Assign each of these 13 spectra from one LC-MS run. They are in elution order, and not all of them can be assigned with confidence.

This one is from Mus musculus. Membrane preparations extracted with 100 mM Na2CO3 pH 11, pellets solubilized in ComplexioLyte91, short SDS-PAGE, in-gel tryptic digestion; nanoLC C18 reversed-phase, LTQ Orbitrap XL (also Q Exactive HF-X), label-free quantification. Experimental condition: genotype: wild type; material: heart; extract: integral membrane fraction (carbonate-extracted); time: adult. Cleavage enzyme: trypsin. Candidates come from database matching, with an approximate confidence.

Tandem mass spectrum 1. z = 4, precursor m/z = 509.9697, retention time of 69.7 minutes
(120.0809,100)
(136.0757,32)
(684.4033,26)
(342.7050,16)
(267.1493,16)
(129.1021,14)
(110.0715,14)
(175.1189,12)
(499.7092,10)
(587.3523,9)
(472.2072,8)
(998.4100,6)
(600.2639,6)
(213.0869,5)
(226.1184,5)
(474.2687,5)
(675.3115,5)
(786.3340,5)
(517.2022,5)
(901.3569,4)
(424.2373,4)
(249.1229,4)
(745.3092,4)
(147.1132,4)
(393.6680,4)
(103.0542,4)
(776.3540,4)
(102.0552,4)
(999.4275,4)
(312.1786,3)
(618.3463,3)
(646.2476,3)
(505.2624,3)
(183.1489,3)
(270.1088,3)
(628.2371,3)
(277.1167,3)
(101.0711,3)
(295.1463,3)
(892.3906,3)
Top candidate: FFESYHEVPDGT(+27.99)QC(+57.02)HR
Match probability: 90%
Calculated monoisotopic mass: 2035.8483 Da
Precursor mass error: +0.7 ppm
Cleavages seen: 8 of 15
Species: Mus musculus
Residues the ladder does not order: E3-V8, G11-T12
Fragment annotation:
m/z 101.0711: Q immonium
m/z 102.0552: E immonium
m/z 110.0715: H immonium
m/z 120.0809: F immonium
m/z 136.0757: Y immonium
m/z 175.1189: y1
m/z 213.0869: int. PD
m/z 249.1229: int. FE-CO
m/z 267.1493: a2
m/z 270.1088: int. PDG
m/z 277.1167: int. FE
m/z 295.1463: b2
m/z 312.1786: y2
m/z 393.6680: y6²⁺
m/z 472.2072: y3
m/z 499.7092: y8²⁺
m/z 517.2022: int. ESYH
m/z 600.2639: y4
m/z 786.3340: y6
m/z 901.3569: y7
m/z 998.4100: y8

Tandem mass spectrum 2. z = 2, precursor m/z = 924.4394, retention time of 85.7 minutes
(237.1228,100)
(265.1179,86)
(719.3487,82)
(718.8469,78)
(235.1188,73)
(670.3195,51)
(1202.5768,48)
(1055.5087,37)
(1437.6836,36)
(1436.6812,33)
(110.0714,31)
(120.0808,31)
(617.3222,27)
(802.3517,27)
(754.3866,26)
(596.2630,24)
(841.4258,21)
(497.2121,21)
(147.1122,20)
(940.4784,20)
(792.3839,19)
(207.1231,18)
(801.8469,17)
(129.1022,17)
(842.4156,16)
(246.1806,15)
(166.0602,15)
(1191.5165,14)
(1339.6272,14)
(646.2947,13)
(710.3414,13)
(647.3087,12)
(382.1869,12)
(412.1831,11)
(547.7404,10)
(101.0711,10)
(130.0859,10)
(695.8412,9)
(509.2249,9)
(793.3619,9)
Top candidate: TYFPHFDVSHGS(+27.99)AQVK
Match probability: 85%
Calculated monoisotopic mass: 1846.8638 Da
Precursor mass error: +0.2 ppm
Cleavages seen: 10 of 15
Residues the ladder does not order: T1-Y2, V8-S9, G11-Q14
Fragment annotation:
m/z 101.0711: Q immonium
m/z 110.0714: H immonium
m/z 120.0808: F immonium
m/z 129.1022: y1-H2O
m/z 130.0859: y1-NH3
m/z 147.1122: y1
m/z 207.1231: int. PH-CO
m/z 235.1188: int. PH
m/z 237.1228: a2
m/z 246.1806: y2
m/z 265.1179: b2
m/z 382.1869: int. FPH
m/z 412.1831: b3
m/z 497.2121: int. PHFD
m/z 547.7404: b9²⁺
m/z 617.3222: y6
m/z 646.2947: b5
m/z 670.3195: y12²⁺
m/z 710.3414: y13-NH3²⁺
m/z 718.8469: y13²⁺
m/z 719.3487: y13²⁺ 13C
m/z 754.3866: y7
m/z 792.3839: y14²⁺
m/z 793.3619: b6
m/z 801.8469: b14²⁺
m/z 802.3517: b14²⁺ 13C
m/z 940.4784: y9
m/z 1055.5087: y10
m/z 1202.5768: y11
m/z 1339.6272: y12
m/z 1436.6812: y13
m/z 1437.6836: y13 13C

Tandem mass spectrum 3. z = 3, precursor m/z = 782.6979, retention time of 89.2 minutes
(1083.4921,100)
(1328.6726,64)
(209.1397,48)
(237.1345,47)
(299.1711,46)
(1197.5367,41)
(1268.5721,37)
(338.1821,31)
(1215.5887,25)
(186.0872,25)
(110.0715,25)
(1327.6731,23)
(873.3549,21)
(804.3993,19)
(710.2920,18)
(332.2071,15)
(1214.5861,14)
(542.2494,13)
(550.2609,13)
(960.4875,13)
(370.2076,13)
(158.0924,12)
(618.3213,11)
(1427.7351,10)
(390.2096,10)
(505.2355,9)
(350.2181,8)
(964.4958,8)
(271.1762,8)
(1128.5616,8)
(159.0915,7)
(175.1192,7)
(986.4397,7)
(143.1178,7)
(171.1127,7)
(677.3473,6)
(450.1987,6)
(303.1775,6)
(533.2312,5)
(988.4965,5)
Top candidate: VAS(+27.99)EQSSHATC(+57.02)TVGVWIDAGSR
Match probability: 10%
Could also be: VASEQS(+27.99)SHATC(+57.02)TVGVWIDAGSR, probability 10%; VASEQSS(+27.99)HATC(+57.02)TVGVWIDAGSR, probability 10%; VASEQSSHATC(+57.02)T(+27.99)VGVWIDAGSR, probability 5%
The peaks do not settle the modification site.
Fragment annotation under the best match:
m/z 110.0715: H immonium
m/z 143.1178: a2
m/z 158.0924: y1-NH3
m/z 159.0915: W immonium
m/z 171.1127: b2
m/z 175.1192: y1
m/z 390.2096: y4
m/z 505.2355: y5
m/z 618.3213: y6
m/z 804.3993: y7
m/z 960.4875: y9

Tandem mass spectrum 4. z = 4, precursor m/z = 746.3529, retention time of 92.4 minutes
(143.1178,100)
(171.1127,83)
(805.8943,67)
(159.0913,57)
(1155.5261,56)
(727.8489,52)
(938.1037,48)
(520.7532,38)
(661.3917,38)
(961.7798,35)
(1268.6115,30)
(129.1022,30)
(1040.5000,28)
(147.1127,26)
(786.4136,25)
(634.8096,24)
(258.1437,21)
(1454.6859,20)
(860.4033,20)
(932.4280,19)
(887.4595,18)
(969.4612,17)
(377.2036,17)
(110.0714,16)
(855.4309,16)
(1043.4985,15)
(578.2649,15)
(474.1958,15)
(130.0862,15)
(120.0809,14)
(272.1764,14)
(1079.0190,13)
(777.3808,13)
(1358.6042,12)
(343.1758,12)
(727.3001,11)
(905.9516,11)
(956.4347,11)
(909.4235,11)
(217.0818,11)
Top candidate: VASEQSSHATC(+71.04)TVGVWIDAGSRYETEK
Match probability: 70%
Fragment annotation:
m/z 110.0714: H immonium
m/z 129.1022: y1-H2O
m/z 130.0862: y1-NH3
m/z 143.1178: a2
m/z 147.1127: y1
m/z 159.0913: W immonium
m/z 171.1127: b2
m/z 217.0818: int. SE
m/z 258.1437: b3
m/z 343.1758: int. GVW
m/z 377.2036: y3
m/z 520.7532: y9²⁺
m/z 578.2649: y10²⁺
m/z 634.8096: y11²⁺
m/z 727.8489: y12²⁺
m/z 777.3808: y13²⁺
m/z 805.8943: y14²⁺
m/z 855.4309: y15²⁺
m/z 905.9516: y16²⁺
m/z 938.1037: y25³⁺
m/z 961.7798: y26³⁺
m/z 969.4612: y8
m/z 1040.5000: y9
m/z 1043.4985: y18²⁺
m/z 1079.0190: y19²⁺
m/z 1155.5261: y10
m/z 1268.6115: y11
m/z 1454.6859: y12

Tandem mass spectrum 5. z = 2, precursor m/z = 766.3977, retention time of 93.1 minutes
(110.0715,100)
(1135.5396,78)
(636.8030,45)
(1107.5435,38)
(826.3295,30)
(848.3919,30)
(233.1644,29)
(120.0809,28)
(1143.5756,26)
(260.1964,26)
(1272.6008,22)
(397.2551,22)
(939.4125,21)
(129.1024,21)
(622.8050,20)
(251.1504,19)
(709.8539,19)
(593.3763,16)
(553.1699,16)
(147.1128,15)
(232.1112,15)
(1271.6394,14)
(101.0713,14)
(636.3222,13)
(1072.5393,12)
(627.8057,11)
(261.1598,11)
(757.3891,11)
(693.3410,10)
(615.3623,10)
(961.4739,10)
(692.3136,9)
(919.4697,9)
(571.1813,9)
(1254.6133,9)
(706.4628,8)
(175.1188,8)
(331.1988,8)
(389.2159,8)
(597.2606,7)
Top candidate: LFQADNDLPVHLK and a sodium ion in place of a proton (+21.982 Da), position not fixed by the fragments
Match probability: 90%
Species: Mus musculus
Fragment annotation:
m/z 101.0713: Q immonium
m/z 110.0715: H immonium
m/z 120.0809: F immonium
m/z 129.1024: y1-H2O
m/z 147.1128: y1
m/z 233.1644: a2
m/z 251.1504: int. HL
m/z 260.1964: y2
m/z 261.1598: b2
m/z 389.2159: b3
m/z 397.2551: y3
m/z 593.3763: y5
m/z 636.3222: y11²⁺
m/z 636.8030: b11²⁺
m/z 693.3410: b12²⁺
m/z 706.4628: y6
m/z 709.8539: y12²⁺
m/z 757.3891: p-H2O²⁺
m/z 826.3295: b7
m/z 939.4125: b8
m/z 1072.5393: y9
m/z 1107.5435: a10
m/z 1135.5396: b10
m/z 1143.5756: y10
m/z 1254.6133: y11-NH3
m/z 1271.6394: y11
m/z 1272.6008: b11

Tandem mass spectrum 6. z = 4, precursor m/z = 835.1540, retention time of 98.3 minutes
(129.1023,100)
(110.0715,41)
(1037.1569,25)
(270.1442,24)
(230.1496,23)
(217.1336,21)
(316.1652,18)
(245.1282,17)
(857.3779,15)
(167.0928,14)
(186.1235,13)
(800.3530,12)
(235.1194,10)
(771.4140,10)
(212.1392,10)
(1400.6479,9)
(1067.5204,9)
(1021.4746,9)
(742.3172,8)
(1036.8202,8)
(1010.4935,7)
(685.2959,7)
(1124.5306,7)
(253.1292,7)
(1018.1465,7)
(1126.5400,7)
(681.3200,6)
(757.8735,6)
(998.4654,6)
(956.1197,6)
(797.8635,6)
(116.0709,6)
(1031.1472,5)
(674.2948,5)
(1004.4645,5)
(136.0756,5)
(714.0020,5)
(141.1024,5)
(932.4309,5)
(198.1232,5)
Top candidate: TKPFAWGDGNHTLFHNPH(+57.02)VNPLPTGYEHP
Match probability: 25%
Could also be: TKPFAWGDGNH(+57.02)TLFHNPHVNPLPTGYEHP, probability 5%
The peaks do not settle the modification site.
Fragment annotation under the best match:
m/z 110.0715: H immonium
m/z 116.0709: y1
m/z 136.0756: Y immonium
m/z 212.1392: b2-H2O
m/z 230.1496: b2
m/z 235.1194: y2-H2O
m/z 253.1292: y2
m/z 316.1652: int. PFA
m/z 674.2948: int. PFAWGD
m/z 685.2959: y6-H2O
m/z 757.8735: y13²⁺
m/z 800.3530: y7
m/z 1004.4645: y26³⁺
m/z 1010.4935: y9
m/z 1036.8202: y27³⁺
m/z 1037.1569: y27³⁺ 13C
m/z 1124.5306: y10
m/z 1400.6479: y12-NH3

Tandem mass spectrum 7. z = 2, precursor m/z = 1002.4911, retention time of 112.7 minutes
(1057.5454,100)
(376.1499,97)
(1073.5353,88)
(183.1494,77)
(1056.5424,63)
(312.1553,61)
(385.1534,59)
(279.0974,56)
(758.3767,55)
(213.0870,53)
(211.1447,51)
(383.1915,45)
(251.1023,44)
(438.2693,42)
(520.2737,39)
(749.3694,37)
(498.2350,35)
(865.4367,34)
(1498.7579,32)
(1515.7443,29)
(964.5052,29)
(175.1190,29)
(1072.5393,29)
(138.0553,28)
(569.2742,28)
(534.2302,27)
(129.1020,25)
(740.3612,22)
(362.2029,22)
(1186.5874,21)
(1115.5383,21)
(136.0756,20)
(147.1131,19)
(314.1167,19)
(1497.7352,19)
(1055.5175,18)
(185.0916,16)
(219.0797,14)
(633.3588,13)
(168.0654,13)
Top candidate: DYPLP(+15.99)DVAH(+15.99)VTMLSASQK
Match probability: 25%
Could also be: DYPLPDVAH(+15.99)VTM(+15.99)LSASQK, probability 5%; DYPLP(+15.99)DVAHVTM(+15.99)LSASQK, probability 5%
The peaks do not settle the modification site.
Fragment annotation under the best match:
m/z 129.1020: y1-H2O
m/z 136.0756: Y immonium
m/z 147.1131: y1
m/z 251.1023: a2
m/z 279.0974: b2
m/z 362.2029: y3
m/z 376.1499: b3
m/z 520.2737: y5
m/z 633.3588: y6
m/z 749.3694: y14-H2O²⁺
m/z 758.3767: y14²⁺
m/z 865.4367: y8
m/z 964.5052: y9
m/z 1497.7352: y14-H2O
m/z 1515.7443: y14

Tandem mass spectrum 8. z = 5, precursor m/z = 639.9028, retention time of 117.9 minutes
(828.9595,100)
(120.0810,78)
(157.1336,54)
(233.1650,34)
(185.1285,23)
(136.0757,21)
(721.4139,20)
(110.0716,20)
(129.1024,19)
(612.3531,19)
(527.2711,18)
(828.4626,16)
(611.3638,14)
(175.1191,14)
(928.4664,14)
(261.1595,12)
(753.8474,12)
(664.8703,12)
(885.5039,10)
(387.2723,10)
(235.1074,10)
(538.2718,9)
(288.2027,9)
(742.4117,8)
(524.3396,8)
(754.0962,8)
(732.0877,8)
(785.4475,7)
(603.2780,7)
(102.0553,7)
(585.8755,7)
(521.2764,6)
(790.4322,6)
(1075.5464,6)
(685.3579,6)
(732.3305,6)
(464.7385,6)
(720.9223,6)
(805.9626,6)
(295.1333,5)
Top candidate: AISPDKDNFHFEVKDDFDFGT(+27.99)MSHVIR
Match probability: 40%
Fragment annotation:
m/z 102.0553: E immonium
m/z 110.0716: H immonium
m/z 120.0810: F immonium
m/z 157.1336: a2
m/z 175.1191: y1
m/z 185.1285: b2
m/z 288.2027: y2
m/z 387.2723: y3
m/z 464.7385: y8²⁺
m/z 538.2718: y9²⁺
m/z 611.3638: y5
m/z 742.4117: y6
m/z 928.4664: y8
m/z 1075.5464: y9

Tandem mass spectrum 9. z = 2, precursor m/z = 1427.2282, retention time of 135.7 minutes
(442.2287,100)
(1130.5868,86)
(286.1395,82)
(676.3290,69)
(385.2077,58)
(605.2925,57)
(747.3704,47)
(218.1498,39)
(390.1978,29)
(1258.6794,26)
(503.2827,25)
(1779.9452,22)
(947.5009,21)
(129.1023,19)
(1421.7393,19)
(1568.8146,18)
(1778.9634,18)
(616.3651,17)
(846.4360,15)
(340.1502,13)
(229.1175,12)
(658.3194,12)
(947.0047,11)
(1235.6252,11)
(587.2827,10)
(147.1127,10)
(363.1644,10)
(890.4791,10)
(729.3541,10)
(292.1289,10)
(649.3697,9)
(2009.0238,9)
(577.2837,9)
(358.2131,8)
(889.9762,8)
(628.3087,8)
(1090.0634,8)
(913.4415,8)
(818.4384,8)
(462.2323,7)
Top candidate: (+27.99)-SLGVGYAAVDNPIFYKPNTAMLLGDAK
Match probability: 90%
Calculated monoisotopic mass: 2852.4419 Da
Precursor mass error: -0.0 ppm
Cleavages seen: 20 of 26
Species: Mus musculus
Residues the ladder does not order: S1-L2, P12-I13, P17-T19, A20-M21, G24-D25
Fragment annotation:
m/z 129.1023: y1-H2O
m/z 147.1127: y1
m/z 218.1498: y2
m/z 229.1175: b2
m/z 286.1395: b3
m/z 292.1289: int. GYA
m/z 358.2131: int. PIF
m/z 363.1644: int. GYAA
m/z 385.2077: b4
m/z 390.1978: y4
m/z 442.2287: b5
m/z 503.2827: y5
m/z 587.2827: b6-H2O
m/z 605.2925: b6
m/z 616.3651: y6
m/z 628.3087: int. PNTAML
m/z 649.3697: int. PIFYK
m/z 658.3194: b7-H2O
m/z 676.3290: b7
m/z 729.3541: b8-H2O
m/z 747.3704: b8
m/z 818.4384: y8
m/z 846.4360: b9
m/z 889.9762: y16²⁺
m/z 890.4791: y16²⁺ 13C
m/z 947.0047: y17²⁺
m/z 947.5009: y17²⁺ 13C
m/z 1130.5868: y11
m/z 1258.6794: y12
m/z 1421.7393: y13
m/z 1568.8146: y14
m/z 1778.9634: y16

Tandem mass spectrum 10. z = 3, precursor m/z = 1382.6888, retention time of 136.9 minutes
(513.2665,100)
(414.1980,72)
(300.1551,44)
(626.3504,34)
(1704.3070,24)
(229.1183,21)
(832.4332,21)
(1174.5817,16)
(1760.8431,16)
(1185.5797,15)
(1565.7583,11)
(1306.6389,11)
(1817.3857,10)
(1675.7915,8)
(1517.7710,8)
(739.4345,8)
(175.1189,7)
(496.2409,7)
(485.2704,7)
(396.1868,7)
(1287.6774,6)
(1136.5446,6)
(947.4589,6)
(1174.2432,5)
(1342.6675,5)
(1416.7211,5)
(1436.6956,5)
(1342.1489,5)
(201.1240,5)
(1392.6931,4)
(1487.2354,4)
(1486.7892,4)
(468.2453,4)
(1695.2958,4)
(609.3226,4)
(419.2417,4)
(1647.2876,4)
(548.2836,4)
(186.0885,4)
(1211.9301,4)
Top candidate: (+27.99)-SLANVILGGYGTTSTAGGKPMEISGTHTEINLDNAVEMIR
Match probability: 60%
Could also be: S(+27.99)LANVILGGYGTTSTAGGKPMEISGTHTEINLDNAVEMIR, probability 25%
The peaks do not settle the modification site.
Species: Mus musculus
Fragment annotation under the best match:
m/z 175.1189: y1
m/z 186.0885: int. AN
m/z 201.1240: a2
m/z 229.1183: b2
m/z 300.1551: b3
m/z 396.1868: b4-H2O
m/z 414.1980: b4
m/z 419.2417: y3
m/z 485.2704: a5
m/z 496.2409: b5-NH3
m/z 513.2665: b5
m/z 548.2836: y4
m/z 609.3226: b6-NH3
m/z 626.3504: b6
m/z 739.4345: b7
m/z 832.4332: y7
m/z 947.4589: y8
m/z 1174.5817: y10
m/z 1185.5797: y21²⁺
m/z 1287.6774: y11
m/z 1306.6389: y24²⁺
m/z 1342.1489: y25²⁺
m/z 1392.6931: y26²⁺
m/z 1416.7211: y12
m/z 1517.7710: y13
m/z 1565.7583: y30²⁺
m/z 1647.2876: y31²⁺
m/z 1675.7915: y32²⁺
m/z 1695.2958: y33-H2O²⁺
m/z 1704.3070: y33²⁺
m/z 1760.8431: y34²⁺
m/z 1817.3857: y35²⁺

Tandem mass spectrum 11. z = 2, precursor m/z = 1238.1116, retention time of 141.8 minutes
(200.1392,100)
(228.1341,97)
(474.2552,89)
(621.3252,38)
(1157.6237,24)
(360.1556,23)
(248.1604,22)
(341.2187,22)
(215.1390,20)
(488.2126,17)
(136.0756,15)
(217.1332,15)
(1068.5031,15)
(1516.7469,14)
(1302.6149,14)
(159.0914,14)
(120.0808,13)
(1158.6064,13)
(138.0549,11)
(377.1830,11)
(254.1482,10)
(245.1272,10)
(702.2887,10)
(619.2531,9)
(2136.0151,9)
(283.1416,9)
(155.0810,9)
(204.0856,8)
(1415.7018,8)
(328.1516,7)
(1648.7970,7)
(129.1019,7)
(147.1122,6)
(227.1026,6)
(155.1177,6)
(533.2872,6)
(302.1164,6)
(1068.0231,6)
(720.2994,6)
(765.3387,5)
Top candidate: NIIPFDQMTID(-18.01)DLNEIFPETK
Match probability: 15%
Could also be: NIIPFDQMTIDD(-18.01)LNEIFPETK, probability 15%
The peaks do not settle the modification site.
Fragment annotation under the best match:
m/z 120.0808: F immonium
m/z 129.1019: y1-H2O
m/z 147.1122: y1
m/z 200.1392: a2
m/z 215.1390: int. TI
m/z 217.1332: int. PF-CO
m/z 227.1026: int. PE
m/z 228.1341: b2
m/z 245.1272: int. PF
m/z 248.1604: y2
m/z 328.1516: int. PET
m/z 341.2187: b3
m/z 360.1556: int. PFD
m/z 474.2552: y4
m/z 488.2126: int. PFDQ
m/z 619.2531: int. PFDQM
m/z 621.3252: y5
m/z 720.2994: int. PFDQMT
m/z 1302.6149: y11
m/z 1415.7018: y12
m/z 1516.7469: y13

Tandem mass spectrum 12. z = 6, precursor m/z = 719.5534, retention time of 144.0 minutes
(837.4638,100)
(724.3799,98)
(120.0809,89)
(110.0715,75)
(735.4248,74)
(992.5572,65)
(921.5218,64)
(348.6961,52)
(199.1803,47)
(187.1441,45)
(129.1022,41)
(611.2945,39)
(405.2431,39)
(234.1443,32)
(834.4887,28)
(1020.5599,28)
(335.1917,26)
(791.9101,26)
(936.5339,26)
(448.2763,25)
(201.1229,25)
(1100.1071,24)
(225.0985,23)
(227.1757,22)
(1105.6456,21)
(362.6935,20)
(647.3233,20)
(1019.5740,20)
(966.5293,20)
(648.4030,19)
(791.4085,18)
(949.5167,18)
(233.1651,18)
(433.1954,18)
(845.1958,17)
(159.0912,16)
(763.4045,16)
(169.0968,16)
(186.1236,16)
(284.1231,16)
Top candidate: LLSHC(+57.02)LLVTLASHHPADFTPAVHAS(+27.99)LDKFLASVSTVLTSK
Match probability: 15%
Could also be: LLSHC(+57.02)LLVTLASHHPADFTPAVHAS(+27.99)LDKFIASVSTVLTSK, probability 15%
I/L variants: identical fragment masses.
Fragment annotation under the best match:
m/z 110.0715: H immonium
m/z 120.0809: F immonium
m/z 129.1022: y1-H2O
m/z 169.0968: int. PA
m/z 199.1803: a2
m/z 201.1229: int. LS
m/z 225.0985: int. SH
m/z 227.1757: b2
m/z 234.1443: y2
m/z 284.1231: int. PAD
m/z 335.1917: y3
m/z 362.6935: b6²⁺
m/z 433.1954: int. ASHH
m/z 448.2763: y4
m/z 611.2945: b5
m/z 724.3799: b6
m/z 735.4248: y7
m/z 834.4887: y8
m/z 837.4638: b7
m/z 921.5218: y9
m/z 936.5339: b8
m/z 966.5293: y18²⁺
m/z 992.5572: y10
m/z 1019.5740: b9-H2O
m/z 1100.1071: y21²⁺
m/z 1105.6456: y11

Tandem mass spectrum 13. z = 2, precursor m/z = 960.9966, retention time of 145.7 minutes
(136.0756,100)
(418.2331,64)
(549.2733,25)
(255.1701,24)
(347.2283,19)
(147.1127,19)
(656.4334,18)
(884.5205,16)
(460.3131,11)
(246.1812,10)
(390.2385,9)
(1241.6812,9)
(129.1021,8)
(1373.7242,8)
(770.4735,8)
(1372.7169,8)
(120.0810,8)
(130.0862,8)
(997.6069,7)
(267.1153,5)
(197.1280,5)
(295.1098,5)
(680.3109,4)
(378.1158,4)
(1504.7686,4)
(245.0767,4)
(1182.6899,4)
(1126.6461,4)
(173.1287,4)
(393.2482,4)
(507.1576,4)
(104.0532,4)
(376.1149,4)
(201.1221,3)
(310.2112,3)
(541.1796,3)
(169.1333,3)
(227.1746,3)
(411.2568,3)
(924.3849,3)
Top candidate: (+27.99)-ILYMMDEINNPVLTVK
Match probability: 90%
Calculated monoisotopic mass: 1919.9737 Da
Precursor mass error: +2.6 ppm
Cleavages seen: 13 of 15
Residues the ladder does not order: I1-L2, P11-V12
Fragment annotation:
m/z 104.0532: M immonium
m/z 129.1021: y1-H2O
m/z 130.0862: y1-NH3
m/z 136.0756: Y immonium
m/z 147.1127: y1
m/z 169.1333: int. PV-CO
m/z 173.1287: int. TV-CO
m/z 197.1280: int. PV
m/z 201.1221: int. TV
m/z 227.1746: a2
m/z 245.0767: int. DE
m/z 246.1812: y2
m/z 255.1701: b2
m/z 267.1153: int. YM-CO
m/z 295.1098: int. YM
m/z 310.2112: int. PVL
m/z 347.2283: y3
m/z 376.1149: int. MDE
m/z 378.1158: int. MMD
m/z 390.2385: a3
m/z 411.2568: int. PVLT
m/z 418.2331: b3
m/z 460.3131: y4
m/z 507.1576: int. MMDE
m/z 541.1796: int. YMMD
m/z 549.2733: b4
m/z 656.4334: y6
m/z 680.3109: b5
m/z 770.4735: y7
m/z 884.5205: y8
m/z 924.3849: b7
m/z 997.6069: y9
m/z 1126.6461: y10
m/z 1241.6812: y11
m/z 1372.7169: y12
m/z 1373.7242: y12 13C